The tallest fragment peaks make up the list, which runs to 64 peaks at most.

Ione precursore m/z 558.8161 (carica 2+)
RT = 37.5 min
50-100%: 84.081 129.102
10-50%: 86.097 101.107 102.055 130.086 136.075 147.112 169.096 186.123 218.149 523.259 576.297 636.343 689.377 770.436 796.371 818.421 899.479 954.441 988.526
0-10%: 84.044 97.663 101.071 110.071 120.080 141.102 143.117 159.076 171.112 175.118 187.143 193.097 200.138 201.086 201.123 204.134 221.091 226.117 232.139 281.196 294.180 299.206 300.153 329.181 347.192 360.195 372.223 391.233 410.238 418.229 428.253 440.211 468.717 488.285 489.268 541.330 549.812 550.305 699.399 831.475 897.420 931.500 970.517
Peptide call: KGLELSAAEAK
Probability: 99%
Next best: none close
Modifications: none; Formula: C48H85N13O17; Mass error: -0.9 ppm; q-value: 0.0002; Precursor neutral mass: 1115.618 Da; Order not fixed by the main ion series: none
Peak identities: Imm-E-H2O = 84.04 | Imm-K-NH3 = 84.08 | Imm-L/I = 86.10 | a1 = 101.11 | Imm-E = 102.06 | y1-H2O = 129.10 | y1-NH3 = 130.09 | internal-GL-CO = 143.12 | y1 = 147.11 | internal-SA = 159.08 | b2-NH3 = 169.10 | internal-GL = 171.11 | b2 = 186.12 | y2-H2O = 200.14 | internal-AE = 201.09 | y2-NH3 = 201.12 | y2 = 218.15 | b3-H2O = 281.20 | b3 = 299.21 | internal-GLE = 300.15 | y3-H2O = 329.18 | y3 = 347.19 | b4-H2O = 410.24 | y4 = 418.23 | b4 = 428.25 | y5 = 489.27 | b5 = 541.33 | precursor-H2O^2 = 549.81 | precursor-NH3^2 = 550.31 | y6 = 576.30 | y7 = 689.38 | b7 = 699.40 | b8 = 770.44 | y8 = 818.42 | b9 = 899.48 | y9 = 931.50 | b10 = 970.52 | y10 = 988.53
Likely interfering peptide: YGTC[+57.0215]IYQGR [z=2] - y1 = 175.12 | b2 = 221.09 | y2 = 232.14 | y3 = 360.20 | y4 = 523.26 | y5 = 636.34 | y6 = 796.37 | y7 = 897.42 | y8 = 954.44

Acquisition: The sample: organism: Homo sapiens; material: dental calculus (archaeological). The proteins underwent trypsin digestion. How were the spectra acquired? On Q Exactive Plus, using HCD.